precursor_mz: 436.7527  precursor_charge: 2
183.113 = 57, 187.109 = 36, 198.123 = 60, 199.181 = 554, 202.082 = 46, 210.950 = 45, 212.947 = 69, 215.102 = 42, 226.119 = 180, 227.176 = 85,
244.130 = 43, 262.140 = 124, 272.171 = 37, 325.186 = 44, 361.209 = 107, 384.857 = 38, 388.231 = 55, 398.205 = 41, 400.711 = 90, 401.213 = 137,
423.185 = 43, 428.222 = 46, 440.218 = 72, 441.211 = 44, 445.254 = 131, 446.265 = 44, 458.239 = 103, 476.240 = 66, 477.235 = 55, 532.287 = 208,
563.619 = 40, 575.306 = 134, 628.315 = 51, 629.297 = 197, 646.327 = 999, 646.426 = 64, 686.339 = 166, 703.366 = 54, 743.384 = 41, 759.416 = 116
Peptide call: LINSGGGVR [0.99]
PTMs: none; Formula: C36H65N13O12; Matched intensity: 55%; Bonds covered: 5 of 8; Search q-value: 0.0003; Source protein: DNA topoisomerase 2-binding protein 1 (TOPBP1, Q92547); Protein positions: 380-388; Taxon: Homo sapiens
Peaks accounted for: 646.327 [y7], 199.181 [a2], 532.287 [y6], 629.297 [y7-17], 445.254 [y5], 759.416 [y8], 227.176 [b2], 388.231 [y4], 628.315 [y7-18], 202.082 [int(NS)], 428.222 [y5-17]

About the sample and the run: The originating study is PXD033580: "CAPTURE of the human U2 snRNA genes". The sample comes from Homo sapiens. CRISPR affinity purification in situ of regulatory elements (CAPTURE) was used to identify proteins associated with the tandemly repeated human U2 snRNA genes. HEK293 cells stably expressing biotinylated dCas9 and BirA were transfected with a guide RNA targeting the distal sequence element (DSE, guide 3) or the proximal sequence element (PSE, guide 6), or left without guide as a negative control. Crosslinked chromatin was pulled down with streptavidin and the proteins were identified by mass spectrometry. Sample details: strain: HEK293 stably expressing dCas9BAP and BirA; material: crosslinked chromatin; treatment: DSE guide RNA (G3); time: 24 h after guide transfection; extract: streptavidin pull-down of biotinylated dCas9. The peptides result from digestion with trypsin. MS2 spectra: HCD, acquired on Q Exactive.